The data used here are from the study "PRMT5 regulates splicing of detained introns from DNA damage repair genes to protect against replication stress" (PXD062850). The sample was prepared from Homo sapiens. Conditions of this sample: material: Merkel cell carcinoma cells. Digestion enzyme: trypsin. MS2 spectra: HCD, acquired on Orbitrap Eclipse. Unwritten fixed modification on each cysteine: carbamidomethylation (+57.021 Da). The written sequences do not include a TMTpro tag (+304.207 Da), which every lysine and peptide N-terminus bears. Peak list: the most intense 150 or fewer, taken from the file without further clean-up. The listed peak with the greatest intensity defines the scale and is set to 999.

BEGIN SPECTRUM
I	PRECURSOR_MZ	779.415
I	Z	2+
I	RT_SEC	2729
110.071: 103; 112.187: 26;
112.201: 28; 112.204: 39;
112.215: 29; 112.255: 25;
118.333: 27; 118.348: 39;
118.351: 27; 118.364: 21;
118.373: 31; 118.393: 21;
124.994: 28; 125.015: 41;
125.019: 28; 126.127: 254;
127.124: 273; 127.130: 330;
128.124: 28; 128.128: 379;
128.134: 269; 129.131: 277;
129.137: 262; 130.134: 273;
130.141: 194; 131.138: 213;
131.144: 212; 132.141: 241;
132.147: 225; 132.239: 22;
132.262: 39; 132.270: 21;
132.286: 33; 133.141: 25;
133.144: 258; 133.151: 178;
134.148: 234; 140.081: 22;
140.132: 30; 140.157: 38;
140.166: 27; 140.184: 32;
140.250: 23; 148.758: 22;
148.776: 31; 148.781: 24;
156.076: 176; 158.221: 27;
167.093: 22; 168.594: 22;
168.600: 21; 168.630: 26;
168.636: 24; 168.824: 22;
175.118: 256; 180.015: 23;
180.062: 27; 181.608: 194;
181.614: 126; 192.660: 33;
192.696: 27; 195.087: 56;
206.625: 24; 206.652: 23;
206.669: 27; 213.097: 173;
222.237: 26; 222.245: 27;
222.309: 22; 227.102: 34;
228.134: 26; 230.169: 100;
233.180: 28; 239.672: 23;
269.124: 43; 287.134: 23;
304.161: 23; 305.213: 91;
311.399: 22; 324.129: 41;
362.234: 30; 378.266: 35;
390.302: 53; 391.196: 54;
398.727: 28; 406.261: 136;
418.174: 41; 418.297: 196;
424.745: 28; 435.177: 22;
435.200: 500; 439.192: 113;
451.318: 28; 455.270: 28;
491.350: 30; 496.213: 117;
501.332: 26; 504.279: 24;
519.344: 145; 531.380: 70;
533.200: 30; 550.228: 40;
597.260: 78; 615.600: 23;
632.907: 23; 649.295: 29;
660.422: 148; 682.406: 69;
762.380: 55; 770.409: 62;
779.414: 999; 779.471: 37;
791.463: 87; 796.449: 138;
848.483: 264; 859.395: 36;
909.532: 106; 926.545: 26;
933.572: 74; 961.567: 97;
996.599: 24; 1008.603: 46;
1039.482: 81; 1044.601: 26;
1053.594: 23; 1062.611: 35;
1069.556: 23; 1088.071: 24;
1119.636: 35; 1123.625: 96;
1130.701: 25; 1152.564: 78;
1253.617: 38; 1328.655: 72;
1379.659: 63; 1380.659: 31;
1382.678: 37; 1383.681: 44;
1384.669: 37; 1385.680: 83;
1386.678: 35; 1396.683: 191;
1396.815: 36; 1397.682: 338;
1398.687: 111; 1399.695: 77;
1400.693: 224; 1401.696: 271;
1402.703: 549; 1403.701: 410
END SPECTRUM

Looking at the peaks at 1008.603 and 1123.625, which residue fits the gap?
Peak-to-peak difference 115.022; matches aspartate (D), residue mass 115.027.

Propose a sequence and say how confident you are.
TIYNLVDMER (0.99)

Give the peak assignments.
126.127 tag reporter, 127.124 tag reporter, 127.130 tag reporter, 128.124 tag reporter, 128.128 tag reporter, 128.134 tag reporter, 129.131 tag reporter, 129.137 tag reporter, 130.134 tag reporter, 130.141 tag reporter, 131.138 tag reporter, 131.144 tag reporter, 132.141 tag reporter, 132.147 tag reporter, 133.141 tag reporter, 133.144 tag reporter, 133.151 tag reporter, 134.148 tag reporter, 175.118 y1, 287.134 y2-17, 304.161 y2, 305.213 tag ion, 378.266 a1, 391.196 int(IYN), 406.261 b1, 418.174 y3-17, 435.200 y3, 491.350 a2, 501.332 b2-18, 504.279 int(IYNL), 519.344 b2, 533.200 y4-17, 550.228 y4, 649.295 y5, 682.406 b3, 762.380 y6, 770.409 parent-18^2, 779.414 parent^2, 796.449 b4, 859.395 y7-17, 909.532 b5, 1008.603 b6, 1039.482 y8, 1123.625 b7, 1152.564 y9

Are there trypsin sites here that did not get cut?
Zero.

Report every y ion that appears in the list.
y1, y2, y3, y4, y5, y6, y8 and y9.